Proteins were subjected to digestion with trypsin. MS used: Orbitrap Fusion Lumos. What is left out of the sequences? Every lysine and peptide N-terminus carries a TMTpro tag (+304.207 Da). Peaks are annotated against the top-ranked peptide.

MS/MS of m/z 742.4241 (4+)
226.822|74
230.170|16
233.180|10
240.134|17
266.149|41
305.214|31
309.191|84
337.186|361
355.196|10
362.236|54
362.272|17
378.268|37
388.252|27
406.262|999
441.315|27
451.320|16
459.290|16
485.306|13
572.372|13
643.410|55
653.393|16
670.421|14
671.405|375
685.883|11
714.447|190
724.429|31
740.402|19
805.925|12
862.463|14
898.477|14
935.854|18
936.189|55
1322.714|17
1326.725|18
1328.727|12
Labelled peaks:
mz,ion
451.320,y1 +K
740.402,b7(2+)
805.925,b8(2+) +M
862.463,b9(2+) +L
670.421,y7-NH3(2+)
406.262,a1
305.214,cleaved tag
Possible identities:
1) ETYKYADMLAMSAKK (90%)
PTMs: only the fixed ones | Chemical formula: C109[13C]28H224N22[15N]8O36S2 | Calculated mass: 2965.6763 Da | Precursor mass error: -3.0 ppm | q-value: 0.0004 | Measured neutral mass: 2965.667 Da